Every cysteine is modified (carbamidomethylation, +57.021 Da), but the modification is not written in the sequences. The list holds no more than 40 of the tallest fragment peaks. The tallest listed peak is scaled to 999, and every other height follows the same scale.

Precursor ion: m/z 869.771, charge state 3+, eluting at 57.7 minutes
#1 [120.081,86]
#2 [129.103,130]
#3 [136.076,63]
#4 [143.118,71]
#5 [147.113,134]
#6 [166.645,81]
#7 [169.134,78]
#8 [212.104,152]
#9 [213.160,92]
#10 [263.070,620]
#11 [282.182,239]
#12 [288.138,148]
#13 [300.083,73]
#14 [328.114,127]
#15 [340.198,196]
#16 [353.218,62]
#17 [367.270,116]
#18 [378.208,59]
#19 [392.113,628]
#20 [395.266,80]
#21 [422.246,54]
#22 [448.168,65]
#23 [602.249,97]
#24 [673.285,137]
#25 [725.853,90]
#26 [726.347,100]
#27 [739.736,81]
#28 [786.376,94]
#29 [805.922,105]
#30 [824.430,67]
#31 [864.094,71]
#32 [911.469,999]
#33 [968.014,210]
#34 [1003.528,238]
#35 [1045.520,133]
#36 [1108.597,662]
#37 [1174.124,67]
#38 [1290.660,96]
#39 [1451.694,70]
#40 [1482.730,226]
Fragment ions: 147.113 (y1) | 1482.730 (y12) | 805.922 (y13(2+)) | 911.469 (y15(2+)) | 968.014 (y16(2+)) | 1003.528 (y17(2+)) | 1108.597 (y19(2+)) | 263.070 (b2) | 392.113 (b3) | 602.249 (b5) | 673.285 (b6) | 786.376 (b7) | 129.103 (y1-H2O) | 328.114 (b3-CH4SO) | 864.094 (parent-NH3(3+)) | 212.104 (internal-PN) | 213.160 (internal-LV) | 282.182 (internal-PIA) | 340.198 (internal-PNK) | 395.266 (internal-PIAI) | 120.081 (immonium F) | 136.076 (immonium Y)
Proposed sequence: M(+15.99)DEPIAIPNKPYTEEELVEFVK
Confidence in the match: 0.90
Molecular formula: C118H183N25O39S
Theoretical neutral mass: 2606.2826 Da
Share of listed intensity explained: 78%
Bond coverage: 8 of 21
From protein: Calsequestrin-2 (CASQ2, O14958)
Species: Homo sapiens
Residues whose order the peaks leave open: M1-D2, P4-I5, P8-N9, P11-V21

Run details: The specimen is from Homo sapiens. Sample details: clinical group: histologically normal; time: adult; material: heart; extract: SDS-PAGE gel protein fractionation; method: gel fractionation, LTQ Orbitrap Velos; fraction: 24. Peptide fragmentation: HCD.